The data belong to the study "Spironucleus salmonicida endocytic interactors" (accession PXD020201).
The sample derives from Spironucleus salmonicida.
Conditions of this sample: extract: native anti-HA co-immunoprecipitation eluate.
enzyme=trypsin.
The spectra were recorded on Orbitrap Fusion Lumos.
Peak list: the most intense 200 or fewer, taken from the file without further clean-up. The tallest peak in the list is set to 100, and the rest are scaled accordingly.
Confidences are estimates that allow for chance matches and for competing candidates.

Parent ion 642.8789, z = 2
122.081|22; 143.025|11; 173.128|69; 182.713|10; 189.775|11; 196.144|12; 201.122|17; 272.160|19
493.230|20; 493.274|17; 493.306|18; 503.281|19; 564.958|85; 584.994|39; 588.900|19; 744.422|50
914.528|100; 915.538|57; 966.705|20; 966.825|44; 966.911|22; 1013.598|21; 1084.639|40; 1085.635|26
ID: TVAVGIIQEVQK
Probability correct: 90%
Modified residues: none
Formula: C57H101N15O18
Precursor error: -1.3 ppm
Cleavages seen: 5 of 11
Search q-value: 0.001
Source protein: Elongation factor 1-alpha (SS50377_16931, V6LHU9)
Residues: 421-432
Organism: Spironucleus salmonicida
Neutral mass: 1283.743 Da
Order not fixed by the main ion series: T1-V2, G5-I6, I7-Q8, E9-K12
Interpreted peaks: a2 173.128, b2 201.122, b3 272.160, y4 503.281, y6 744.422, y8 914.528, y8 M+1 915.538, y9 1013.598, y10 1084.639, y10 M+1 1085.635